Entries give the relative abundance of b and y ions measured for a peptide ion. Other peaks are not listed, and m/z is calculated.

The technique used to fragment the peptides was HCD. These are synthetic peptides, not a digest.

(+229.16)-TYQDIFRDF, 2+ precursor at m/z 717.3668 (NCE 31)
166.086  0.020 = y1
281.113  0.040 = y2
331.218  0.110 = b1
437.214  0.030 = y3
494.281  0.060 = b2
577.314  0.210 = b7++
584.283  0.050 = y4
622.340  0.080 = b3
634.827  0.430 = b8++
697.367  0.680 = y5
737.367  1.000 = b4
812.394  0.050 = y6
850.451  0.280 = b5
940.452  0.070 = y7
997.519  0.110 = b6
1103.516  0.150 = y8

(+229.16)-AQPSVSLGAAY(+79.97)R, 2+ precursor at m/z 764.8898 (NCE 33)
175.119  0.230 = y1
301.207  0.490 = b1
418.149  0.030 = y2
429.266  1.000 = b2
489.186  0.050 = y3
526.319  0.010 = b3
560.223  0.050 = y4
613.351  0.070 = b4
617.244  0.150 = y5
712.419  0.170 = b5
730.328  0.080 = y6
799.451  0.110 = b6
817.360  0.160 = y7
912.535  0.090 = b7
916.429  0.050 = y8
969.557  0.060 = b8
1003.461  0.070 = y9
1040.594  0.080 = b9
1100.514  0.610 = y10
1111.631  0.060 = b10
1354.661  0.060 = b11

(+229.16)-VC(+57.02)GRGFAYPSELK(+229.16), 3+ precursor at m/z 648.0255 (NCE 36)
329.239  0.151 = b1
351.700  0.170 = b4++
376.276  0.604 = y1
380.210  0.057 = b5++
401.747  0.264 = y5++
453.745  0.057 = b6++
483.279  0.038 = y6++
489.269  0.208 = b2
489.360  0.358 = y2
546.291  0.038 = b3
570.795  0.321 = b8++
618.402  0.226 = y3
619.321  0.113 = b9++
662.837  0.094 = b10++
702.392  0.057 = b4
705.434  0.377 = y4
727.358  0.302 = b11++
783.900  0.132 = b12++
802.487  1.000 = y5
807.419  0.208 = y12++
906.482  0.057 = b6
965.551  0.170 = y6
977.519  0.113 = b7
1036.588  0.076 = y7
1140.582  0.226 = b8
1240.677  0.076 = y9
1453.710  0.057 = b11

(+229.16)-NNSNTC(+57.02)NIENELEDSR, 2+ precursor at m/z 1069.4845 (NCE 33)
175.119  0.070 = y1
262.151  1.000 = y2
344.213  0.150 = b1
377.178  0.100 = y3
458.256  0.140 = b2
506.221  0.050 = y4
545.288  0.070 = b3
619.305  0.130 = y5
659.331  0.110 = b4
748.347  0.020 = y6
760.379  0.100 = b5
862.390  0.140 = y7
920.409  0.060 = b6
991.433  0.080 = y8
1034.452  0.110 = b7
1104.517  0.030 = y9
1147.536  0.070 = b8
1276.579  0.070 = b9
1519.664  0.030 = b11
1593.681  0.020 = y13

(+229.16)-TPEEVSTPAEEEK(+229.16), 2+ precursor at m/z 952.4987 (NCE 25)
331.218  1.000 = b1
376.276  0.270 = y1
505.318  0.170 = y2
557.313  0.130 = b3
634.361  0.170 = y3
686.356  0.190 = b4
763.404  0.040 = y4
785.424  0.250 = b5
787.393  0.320 = y12++
872.456  0.090 = b6
931.493  0.650 = y6
973.504  0.330 = b7
1032.541  0.100 = y7
1119.573  0.320 = y8
1218.641  0.150 = y9
1270.636  0.080 = b10
1347.684  0.120 = y10
1399.679  0.100 = b11
1476.727  0.030 = y11
1528.722  0.140 = b12
1573.779  0.790 = y12

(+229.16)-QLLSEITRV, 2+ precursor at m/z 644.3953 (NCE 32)
274.187  0.070 = y2
358.229  0.840 = b1
375.235  0.100 = y3
471.313  0.440 = b2
488.319  0.520 = y4
584.397  0.480 = b3
585.856  1.000 = b8++
617.362  0.070 = y5
671.429  0.200 = b4
704.394  0.340 = y6
800.472  0.930 = b5
817.478  0.400 = y7
913.556  0.390 = b6
930.562  0.530 = y8
1014.603  0.140 = b7

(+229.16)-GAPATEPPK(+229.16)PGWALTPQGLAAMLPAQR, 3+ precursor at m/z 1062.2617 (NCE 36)
175.119  0.100 = y1
287.192  0.130 = b1
358.229  0.440 = b2
471.267  0.200 = y4
526.319  0.100 = b4
584.352  0.090 = y5
626.845  0.020 = y12++
627.366  0.160 = b5
654.390  0.640 = b9++
715.392  0.080 = y6
731.427  0.120 = b11++
756.409  0.720 = b6
786.429  0.130 = y7
824.467  0.250 = b12++
853.462  0.080 = b7
857.466  0.130 = y8
859.985  0.400 = b13++
916.527  0.300 = b14++
939.506  0.030 = y18++
967.051  0.390 = b15++
970.550  0.040 = y9
1027.572  0.140 = y10
1079.607  0.040 = b17++
1108.117  0.070 = b18++
1118.135  0.090 = y19++
1155.630  0.080 = y11
1164.659  0.070 = b19++
1166.662  0.100 = y20++
1200.178  0.050 = b20++
1215.188  0.810 = y21++
1235.697  0.110 = b21++
1252.683  1.000 = y12
1301.217  0.050 = b22++
1307.772  0.110 = b9
1353.731  0.300 = y13
1414.278  0.100 = y25++
1466.815  0.200 = y14
1505.833  0.050 = b26++
1537.852  0.220 = y15
1878.005  0.310 = y18

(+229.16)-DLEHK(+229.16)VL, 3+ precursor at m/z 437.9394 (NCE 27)
132.102  0.023 = y1
231.170  0.116 = y2
345.197  0.093 = b1
362.695  1.000 = b4++
363.247  0.209 = y4++
458.281  0.093 = b2
484.311  0.047 = y6++
541.324  0.442 = b5++
587.324  0.605 = b3
588.428  0.279 = y3
725.487  0.023 = y4

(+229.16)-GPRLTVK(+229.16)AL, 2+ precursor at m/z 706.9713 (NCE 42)
132.102  0.040 = y1
287.192  0.770 = b1
377.742  0.070 = b5++
384.244  0.060 = b2
540.346  0.650 = b3
560.397  0.830 = y3
563.879  0.250 = y8++
605.905  1.000 = b7++
641.424  0.610 = b8++
653.430  0.140 = b4
659.465  0.400 = y4
754.477  0.160 = b5
760.513  0.540 = y5
853.546  0.410 = b6
873.597  0.320 = y6
1210.804  0.120 = b7

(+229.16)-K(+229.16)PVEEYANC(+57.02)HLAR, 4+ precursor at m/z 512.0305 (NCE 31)
175.119  0.130 = y1
246.156  0.170 = y2
248.653  0.160 = y4++
294.218  0.220 = b1++
328.668  0.150 = y5++
359.240  0.300 = y3
385.690  0.080 = y6++
392.278  0.080 = b3++
421.208  0.030 = y7++
456.800  0.200 = b4++
496.299  0.330 = y4
502.740  0.110 = y8++
521.321  1.000 = b5++
562.961  0.080 = b10+++
587.428  0.020 = b1
600.655  0.020 = b11+++
602.853  0.580 = b6++
624.334  0.090 = b12+++
638.371  0.550 = b7++
656.330  0.170 = y5
695.393  0.450 = b8++
729.843  0.110 = y12++
770.373  0.230 = y6
775.408  0.160 = b9++
841.410  0.100 = y7
1004.473  0.020 = y8
1133.516  0.010 = y9

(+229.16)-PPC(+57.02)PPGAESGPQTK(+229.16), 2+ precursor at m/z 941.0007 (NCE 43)
327.223  0.250 = b1
376.276  0.780 = y1
424.276  0.060 = b2
477.323  0.660 = y2
584.306  1.000 = b3
600.825  0.060 = y10++
605.382  0.060 = y3
649.351  0.150 = y11++
681.359  0.070 = b4
702.435  0.570 = y4
759.456  0.410 = y5
835.433  0.110 = b6
846.488  0.440 = y6
906.471  0.110 = b7
975.531  0.130 = y7
1035.513  0.100 = b8
1046.568  0.070 = y8
1103.589  0.150 = y9
1122.545  0.070 = b9
1179.567  0.060 = b10
1200.642  0.250 = y10
1297.695  0.440 = y11